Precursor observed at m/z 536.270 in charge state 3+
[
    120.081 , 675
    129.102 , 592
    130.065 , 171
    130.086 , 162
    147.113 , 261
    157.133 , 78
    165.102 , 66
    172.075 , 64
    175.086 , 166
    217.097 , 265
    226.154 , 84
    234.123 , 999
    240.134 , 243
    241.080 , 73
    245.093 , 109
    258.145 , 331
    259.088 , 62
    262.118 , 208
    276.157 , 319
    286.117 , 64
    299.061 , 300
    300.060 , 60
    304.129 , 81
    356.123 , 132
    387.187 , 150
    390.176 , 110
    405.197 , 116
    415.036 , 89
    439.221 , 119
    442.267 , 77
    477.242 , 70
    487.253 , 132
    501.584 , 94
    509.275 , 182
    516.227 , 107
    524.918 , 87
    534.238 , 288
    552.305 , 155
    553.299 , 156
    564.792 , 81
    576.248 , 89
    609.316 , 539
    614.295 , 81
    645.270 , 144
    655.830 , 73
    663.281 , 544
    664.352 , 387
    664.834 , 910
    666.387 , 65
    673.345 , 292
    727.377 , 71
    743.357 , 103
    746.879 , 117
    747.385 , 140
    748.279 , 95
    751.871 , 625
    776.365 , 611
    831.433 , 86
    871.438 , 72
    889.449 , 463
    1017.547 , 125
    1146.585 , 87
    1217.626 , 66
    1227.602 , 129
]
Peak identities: y1 +K (147.113), y2 +E (276.157), y3 +E (405.197), y4 +E (534.238), y5 +E (663.281), y6 +L (776.365), y7 +L (889.449), y8 +K (1017.547), y8++ (509.275), y9 +E (1146.585), y10 +A (1217.626), y10++ (609.316), y11++ +Q (673.345), y12++ +F (746.879), b2 +NF (262.118), b3 +Q (390.176), b7 (831.433), y1-H2O (129.102), y1-NH3 (130.086), y2-H2O (258.145), y3-H2O (387.187), y4-H2O (516.227), y5-H2O (645.270), y7-H2O (871.438), y9-H2O++ (564.792), y11-NH3++ (664.834), b2-NH3 (245.093), a2 (234.123), AEKL internal (442.267), F immonium (120.081), y12++ isotope (747.385)
Match: NFQAEKLLEEEEK - secure, 99%
Chemical formula: C70H111N17O26
Bonds covered: 12 of 12
Species: Homo sapiens
Measured neutral mass: 1605.788 Da

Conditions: Derived from Homo sapiens. Digestion: trypsin. The fragmentation method was HCD.